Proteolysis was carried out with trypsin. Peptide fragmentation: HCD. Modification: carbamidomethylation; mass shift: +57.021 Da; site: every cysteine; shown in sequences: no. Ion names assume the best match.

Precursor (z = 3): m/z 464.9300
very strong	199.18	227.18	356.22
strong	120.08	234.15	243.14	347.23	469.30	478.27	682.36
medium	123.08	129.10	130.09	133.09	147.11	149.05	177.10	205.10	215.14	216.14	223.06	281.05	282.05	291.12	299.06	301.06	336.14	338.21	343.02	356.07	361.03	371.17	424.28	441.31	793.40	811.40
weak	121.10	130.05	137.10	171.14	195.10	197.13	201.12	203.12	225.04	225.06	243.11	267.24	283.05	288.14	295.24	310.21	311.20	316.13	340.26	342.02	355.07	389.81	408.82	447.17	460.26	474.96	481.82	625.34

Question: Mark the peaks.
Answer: {"120.08": "imm F", "129.10": "y1-18", "130.09": "y1-17", "147.11": "y1", "177.10": "int(GF-28)", "199.18": "a2", "201.12": "int(LS)", "205.10": "int(GF)", "215.14": "int(LE-28)", "216.14": "y2-18", "227.18": "b2", "234.15": "y2", "243.14": "int(LE)", "336.14": "int(GFM)", "338.21": "b3-18", "347.23": "y3", "356.22": "b3", "441.31": "a4", "460.26": "y4-18", "469.30": "b4", "478.27": "y4", "625.34": "y5", "682.36": "y6", "793.40": "y7-18", "811.40": "y7"}

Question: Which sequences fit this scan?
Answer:
- LLELIEGFMLSK 90%

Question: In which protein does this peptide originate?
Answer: Probable bifunctional dTTP/UTP pyrophosphatase/methyltransferase protein (ASMTL, O95671), residues 288 to 299.